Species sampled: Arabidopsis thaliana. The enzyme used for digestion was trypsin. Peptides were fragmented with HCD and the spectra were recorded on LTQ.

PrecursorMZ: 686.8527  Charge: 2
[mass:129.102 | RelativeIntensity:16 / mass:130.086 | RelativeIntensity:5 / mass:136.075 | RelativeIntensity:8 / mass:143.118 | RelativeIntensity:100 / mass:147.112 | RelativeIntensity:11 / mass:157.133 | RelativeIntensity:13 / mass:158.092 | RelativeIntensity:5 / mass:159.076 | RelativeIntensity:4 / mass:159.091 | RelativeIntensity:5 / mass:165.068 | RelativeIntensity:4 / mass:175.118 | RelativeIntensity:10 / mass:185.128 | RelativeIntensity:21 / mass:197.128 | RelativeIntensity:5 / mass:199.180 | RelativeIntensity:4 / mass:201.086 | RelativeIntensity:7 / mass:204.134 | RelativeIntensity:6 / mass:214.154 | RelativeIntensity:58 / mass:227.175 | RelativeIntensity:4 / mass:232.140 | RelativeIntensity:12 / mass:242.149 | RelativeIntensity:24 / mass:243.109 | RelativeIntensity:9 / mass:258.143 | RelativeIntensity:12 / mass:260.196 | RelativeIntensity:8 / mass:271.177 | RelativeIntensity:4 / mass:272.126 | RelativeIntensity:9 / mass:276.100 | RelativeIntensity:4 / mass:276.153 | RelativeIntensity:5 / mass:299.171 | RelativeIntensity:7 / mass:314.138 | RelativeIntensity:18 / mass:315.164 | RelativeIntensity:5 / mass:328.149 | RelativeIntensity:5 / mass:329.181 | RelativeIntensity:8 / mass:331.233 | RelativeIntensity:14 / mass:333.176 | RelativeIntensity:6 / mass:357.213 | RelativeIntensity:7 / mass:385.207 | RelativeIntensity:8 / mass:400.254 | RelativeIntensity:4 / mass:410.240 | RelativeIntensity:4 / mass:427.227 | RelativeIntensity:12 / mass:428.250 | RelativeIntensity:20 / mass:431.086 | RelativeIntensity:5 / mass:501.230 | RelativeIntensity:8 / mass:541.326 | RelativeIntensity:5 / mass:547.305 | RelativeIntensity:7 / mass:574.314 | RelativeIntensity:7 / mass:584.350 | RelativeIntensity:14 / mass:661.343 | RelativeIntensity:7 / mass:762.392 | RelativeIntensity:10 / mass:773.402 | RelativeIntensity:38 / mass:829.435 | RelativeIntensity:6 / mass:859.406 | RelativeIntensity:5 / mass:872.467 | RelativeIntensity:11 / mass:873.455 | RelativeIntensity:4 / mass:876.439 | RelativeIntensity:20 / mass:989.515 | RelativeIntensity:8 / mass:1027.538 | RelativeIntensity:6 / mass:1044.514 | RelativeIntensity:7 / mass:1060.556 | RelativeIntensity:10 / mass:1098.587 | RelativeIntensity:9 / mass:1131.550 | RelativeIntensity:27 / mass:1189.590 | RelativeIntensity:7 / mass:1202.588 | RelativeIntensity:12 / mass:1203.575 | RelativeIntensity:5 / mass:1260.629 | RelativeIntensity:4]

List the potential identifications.
[+57.0215]-IASGDVPETIEGK (confidence 0.85)

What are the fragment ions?
147.112  y(1)
204.134  y(2)
333.176  y(3)
547.305  y(5)
773.402  y(7)
872.467  y(8)
1044.514  y(10)
1131.550  y(11)
1202.588  y(12)
242.149  b(2)
329.181  b(3)
501.230  b(5)
129.102  y(1)-H2O
130.086  y(1)-NH3
315.164  y(3)-H2O
428.250  y(4)-H2O
143.118  a(1)
214.154  a(2)
159.076  AS internal
197.128  VP internal
272.126  GDV internal
328.149  PET internal

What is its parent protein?
Chaperone protein ClpC1, chloroplastic (CLPC1, Q9FI56), residues 319 to 331 (not unique: other genes encoding it, 4).

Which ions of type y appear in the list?
y1, y2, y3, y5, y7, y8, y10, y11 and y12.

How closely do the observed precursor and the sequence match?
From the calculated m/z, 686.8514, an error of +1.9 ppm follows.